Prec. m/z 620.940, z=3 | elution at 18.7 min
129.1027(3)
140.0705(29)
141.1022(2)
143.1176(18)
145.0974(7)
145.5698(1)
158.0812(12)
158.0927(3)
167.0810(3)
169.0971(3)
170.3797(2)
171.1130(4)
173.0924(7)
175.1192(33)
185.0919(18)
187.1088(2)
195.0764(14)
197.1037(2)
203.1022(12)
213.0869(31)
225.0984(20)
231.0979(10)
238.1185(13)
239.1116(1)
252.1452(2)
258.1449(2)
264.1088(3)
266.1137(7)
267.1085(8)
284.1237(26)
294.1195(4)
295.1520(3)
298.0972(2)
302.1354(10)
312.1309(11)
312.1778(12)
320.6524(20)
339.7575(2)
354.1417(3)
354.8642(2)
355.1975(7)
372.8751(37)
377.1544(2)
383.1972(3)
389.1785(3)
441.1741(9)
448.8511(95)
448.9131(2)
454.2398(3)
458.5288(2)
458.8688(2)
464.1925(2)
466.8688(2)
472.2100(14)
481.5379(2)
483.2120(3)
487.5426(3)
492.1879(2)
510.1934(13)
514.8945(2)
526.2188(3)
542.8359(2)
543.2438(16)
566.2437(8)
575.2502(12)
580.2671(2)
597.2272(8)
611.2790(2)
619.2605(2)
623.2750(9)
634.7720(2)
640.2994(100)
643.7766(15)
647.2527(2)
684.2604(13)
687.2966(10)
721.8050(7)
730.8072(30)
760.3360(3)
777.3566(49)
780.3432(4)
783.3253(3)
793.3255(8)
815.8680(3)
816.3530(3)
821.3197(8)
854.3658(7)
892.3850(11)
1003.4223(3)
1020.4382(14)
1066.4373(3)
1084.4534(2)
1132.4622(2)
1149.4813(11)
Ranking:
#1 ETAVSSHEQDHPAC(cam)HR, very strong
Modified residues: carbamidomethylation on C14
Monoisotopic mass: 1859.7969 Da
Matched intensity: 64%
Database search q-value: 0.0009
Measured neutral mass: 1859.798 Da
Fragment annotation:
175.1192	y1
312.1778	y2
472.2100	y3
543.2438	y4
640.2994	y5
320.6524	y5++
777.3566	y6
389.1785	y6++
892.3850	y7
1020.4382	y8
1149.4813	y9
575.2502	y9++
643.7766	y10++
687.2966	y11++
730.8072	y12++
780.3432	y13++
815.8680	y14++
231.0979	b2
302.1354	b3
1084.4534	b10
158.0927	y1-NH3
295.1520	y2-NH3
526.2188	y4-NH3
623.2750	y5-NH3
760.3360	y6-NH3
1003.4223	y8-NH3
1132.4622	y9-NH3
566.2437	y9-H2O++
634.7720	y10-H2O++
721.8050	y12-H2O++
213.0869	b2-H2O
284.1237	b3-H2O
383.1972	b4-H2O
1066.4373	b10-H2O
203.1022	a2
141.1022	int PA-CO
143.1176	int AV-CO
145.0974	int TA-CO
169.0971	int PA
171.1130	int AV
173.0924	int TA
187.1088	int VS
197.1037	int SH-CO
225.0984	int SH
258.1449	int AVS
267.1085	int HE
294.1195	int SSH-H2O
298.0972	int C(cam)H
312.1309	int SSH
354.1417	int SHE
441.1741	int SSHE
510.1934	int HEQD

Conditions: The protein sample was treated with trypsin for digestion. Mass spectrometer Q Exactive, fragmentation HCD.